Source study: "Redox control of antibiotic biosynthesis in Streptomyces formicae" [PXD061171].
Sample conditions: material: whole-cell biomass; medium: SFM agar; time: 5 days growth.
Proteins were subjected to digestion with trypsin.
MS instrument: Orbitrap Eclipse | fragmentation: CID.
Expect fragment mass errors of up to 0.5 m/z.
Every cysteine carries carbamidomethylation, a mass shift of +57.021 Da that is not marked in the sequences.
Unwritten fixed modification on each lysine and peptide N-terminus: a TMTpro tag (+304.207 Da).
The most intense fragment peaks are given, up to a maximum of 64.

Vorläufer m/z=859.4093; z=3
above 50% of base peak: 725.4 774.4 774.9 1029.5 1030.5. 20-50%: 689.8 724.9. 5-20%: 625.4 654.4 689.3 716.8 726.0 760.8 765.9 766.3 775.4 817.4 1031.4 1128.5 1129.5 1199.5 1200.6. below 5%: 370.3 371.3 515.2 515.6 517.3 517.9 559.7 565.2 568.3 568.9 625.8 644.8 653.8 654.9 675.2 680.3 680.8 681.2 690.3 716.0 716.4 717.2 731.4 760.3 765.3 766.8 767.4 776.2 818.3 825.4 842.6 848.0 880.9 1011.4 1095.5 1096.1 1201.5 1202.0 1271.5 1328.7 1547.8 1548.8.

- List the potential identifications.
  TTSHTSDTNGAAVPDGQDENVR
Match probability: 0.99

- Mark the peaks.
  517.3 = y4; 760.3 = y6; 817.4 = y7; 1029.5 = y9; 515.2 = y9^2; 1128.5 = y10; 1199.5 = y11; 731.4 = b4; 517.9 = b7^2; 568.3 = b8^2; 625.4 = b9^2; 653.8 = b10^2; 689.3 = b11^2; 724.9 = b12^2; 1547.8 = b13; 774.9 = b13^2; 370.3 = y3-18; 371.3 = y3-17; 1011.4 = y9-18; 716.0 = b12-18^2; 765.9 = b13-17^2 or b13-18^2; 818.3 = y7 M+1; 1200.6 = y11 M+1

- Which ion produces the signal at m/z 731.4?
  m/z 731.4 = b4; the first 4 residues (TTSH), charge 1+.

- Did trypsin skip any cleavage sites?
  No, none.

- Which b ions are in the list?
  b4, b7, b8, b9, b10, b11, b12 and b13.